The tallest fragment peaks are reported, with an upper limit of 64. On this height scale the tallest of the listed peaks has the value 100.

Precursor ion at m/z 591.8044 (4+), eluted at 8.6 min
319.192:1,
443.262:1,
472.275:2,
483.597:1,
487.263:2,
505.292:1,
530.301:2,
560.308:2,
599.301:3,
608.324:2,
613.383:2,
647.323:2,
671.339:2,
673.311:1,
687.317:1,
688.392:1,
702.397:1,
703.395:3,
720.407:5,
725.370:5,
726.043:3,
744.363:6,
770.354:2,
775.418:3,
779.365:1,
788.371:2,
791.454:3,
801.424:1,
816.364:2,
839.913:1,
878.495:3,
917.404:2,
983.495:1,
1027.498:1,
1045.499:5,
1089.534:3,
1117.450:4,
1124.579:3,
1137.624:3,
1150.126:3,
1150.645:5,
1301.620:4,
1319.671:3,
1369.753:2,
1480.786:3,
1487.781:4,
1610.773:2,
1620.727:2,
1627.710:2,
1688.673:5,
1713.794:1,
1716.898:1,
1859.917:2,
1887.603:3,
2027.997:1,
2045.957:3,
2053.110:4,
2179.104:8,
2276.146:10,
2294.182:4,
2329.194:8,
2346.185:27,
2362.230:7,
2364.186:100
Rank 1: GEEKDKETKNAANASASKSVKTA (0.99)
Mods: none; Theoretical neutral mass: 2363.1928 Da; Mass error: -1.8 ppm; Explained intensity: 51%; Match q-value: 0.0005; Taxon: Rattus norvegicus
Marked peaks: 2364.186 parent, 720.407 y7, 725.370 b21³⁺, 1045.499 b9, 1301.620 b12, 703.395 y7-NH3, 1089.534 y21²⁺, 878.495 y9, 2045.957 b20, 791.454 y8, 1319.671 y14, 816.364 b7, 788.371 a7, 1859.917 b18, 917.404 b8, 1627.710 b16-NH3, 319.192 y3, 505.292 y5, 702.397 y7-H2O, 2027.997 b20-H2O, 687.317 b6, 1713.794 b17-H2O, 1027.498 b9-H2O

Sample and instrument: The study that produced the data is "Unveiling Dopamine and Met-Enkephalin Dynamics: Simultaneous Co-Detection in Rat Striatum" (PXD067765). Species sampled: Rattus norvegicus. Was there a digestion step? No, the peptides were measured without protease treatment. Measurements were performed with timsTOF Pro 2 as the instrument.